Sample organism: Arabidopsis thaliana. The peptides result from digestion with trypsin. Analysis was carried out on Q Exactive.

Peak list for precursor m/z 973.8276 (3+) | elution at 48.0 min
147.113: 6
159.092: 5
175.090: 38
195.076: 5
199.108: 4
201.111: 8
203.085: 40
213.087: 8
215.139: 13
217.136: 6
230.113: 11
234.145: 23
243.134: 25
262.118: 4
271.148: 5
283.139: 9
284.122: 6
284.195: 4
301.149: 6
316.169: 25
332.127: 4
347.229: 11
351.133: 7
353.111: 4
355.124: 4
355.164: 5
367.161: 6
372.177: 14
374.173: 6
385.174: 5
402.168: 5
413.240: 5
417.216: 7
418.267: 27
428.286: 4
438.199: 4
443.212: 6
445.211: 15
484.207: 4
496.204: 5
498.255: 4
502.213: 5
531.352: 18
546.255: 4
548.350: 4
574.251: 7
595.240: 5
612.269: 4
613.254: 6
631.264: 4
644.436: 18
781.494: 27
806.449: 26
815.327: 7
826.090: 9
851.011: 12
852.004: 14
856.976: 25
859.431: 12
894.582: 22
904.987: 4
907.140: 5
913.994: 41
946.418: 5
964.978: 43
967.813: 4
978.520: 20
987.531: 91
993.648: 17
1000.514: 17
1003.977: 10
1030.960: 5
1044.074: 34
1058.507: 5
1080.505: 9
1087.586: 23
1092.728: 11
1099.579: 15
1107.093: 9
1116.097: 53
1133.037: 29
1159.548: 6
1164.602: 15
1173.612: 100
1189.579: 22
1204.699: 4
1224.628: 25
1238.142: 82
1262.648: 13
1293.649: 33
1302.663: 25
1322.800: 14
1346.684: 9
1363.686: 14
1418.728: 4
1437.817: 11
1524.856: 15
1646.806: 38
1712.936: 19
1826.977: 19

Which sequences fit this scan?
AMLEEN[Deamidated]GSIFNTSSDTEVVLHLIAISK (0.99)

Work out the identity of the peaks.
y1	147.113
y2	234.145
y3	347.229
y4	418.267
y5	531.352
y6	644.436
y7	781.494
y8	894.582
y9	993.648
y10	1092.728
y12	1322.800
y13	1437.817
y14	1524.856
y15++	806.449
y16	1712.936
y16++	856.976
y17	1826.977
y17++	913.994
y18++	987.531
y19++	1044.074
y20++	1087.586
y21++	1116.097
y22++	1173.612
y23++	1238.142
y24++	1302.663
b2	203.085
b3	316.169
b4	445.211
b5	574.251
b9	946.418
y17-H2O++	904.987
y18-H2O++	978.520
y21-H2O++	1107.093
y22-H2O++	1164.602
y24-H2O++	1293.649
b8-H2O	815.327
a2	175.090
a4	417.216
a5	546.255
p-H2O+++	967.813
internal-LE-CO	215.139
internal-LE	243.134
internal-FN	262.118
internal-LEE	372.177
internal-MLE	374.173

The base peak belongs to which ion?
mz=1173.612; ion=y22++; description=the last 22 residues (NGSIFNTSSDTEVVLHLIAISK), charge 2+